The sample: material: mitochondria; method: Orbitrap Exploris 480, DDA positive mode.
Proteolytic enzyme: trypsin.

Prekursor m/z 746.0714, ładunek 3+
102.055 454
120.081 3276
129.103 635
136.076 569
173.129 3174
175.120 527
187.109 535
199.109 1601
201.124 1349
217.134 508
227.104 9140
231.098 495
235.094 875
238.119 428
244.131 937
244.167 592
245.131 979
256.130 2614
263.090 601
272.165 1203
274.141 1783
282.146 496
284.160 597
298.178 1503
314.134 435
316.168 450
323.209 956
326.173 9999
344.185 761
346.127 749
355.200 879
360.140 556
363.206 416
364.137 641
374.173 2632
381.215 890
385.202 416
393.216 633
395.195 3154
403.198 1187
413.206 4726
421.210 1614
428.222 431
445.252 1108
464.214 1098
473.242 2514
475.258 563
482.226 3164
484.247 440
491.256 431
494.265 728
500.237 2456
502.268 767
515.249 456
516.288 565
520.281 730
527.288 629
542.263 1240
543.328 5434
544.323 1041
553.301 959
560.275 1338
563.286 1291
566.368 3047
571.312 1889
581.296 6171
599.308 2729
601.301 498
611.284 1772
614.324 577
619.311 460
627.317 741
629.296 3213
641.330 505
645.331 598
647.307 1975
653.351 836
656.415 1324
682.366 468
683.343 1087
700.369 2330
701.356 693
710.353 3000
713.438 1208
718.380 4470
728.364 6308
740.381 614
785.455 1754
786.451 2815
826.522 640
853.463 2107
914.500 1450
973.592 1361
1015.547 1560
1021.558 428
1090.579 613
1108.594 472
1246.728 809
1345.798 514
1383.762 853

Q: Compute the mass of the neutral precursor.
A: Subtract 1.00728 from the m/z and multiply the result by 3: 2235.192 Da.

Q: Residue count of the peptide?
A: 21 residues long.

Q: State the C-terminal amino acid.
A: Arginine, i.e. R.

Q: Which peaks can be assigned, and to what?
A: y1 175.120, y5 543.328, y6 656.415, y7 785.455, y8 914.500, y9 1015.547, y13 1383.762, b2 201.124, b3 272.165, b4 403.198, b5 516.288, b7 740.381, b8 853.463, b10 1021.558, b11 1108.594, y3-NH3 316.168, b11-H2O 1090.579, a2 173.129, a3 244.167, imm. E 102.055

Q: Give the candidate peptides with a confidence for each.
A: SIAMLSHIPASLTEELPLASR
Assignment confidence: firm, 99%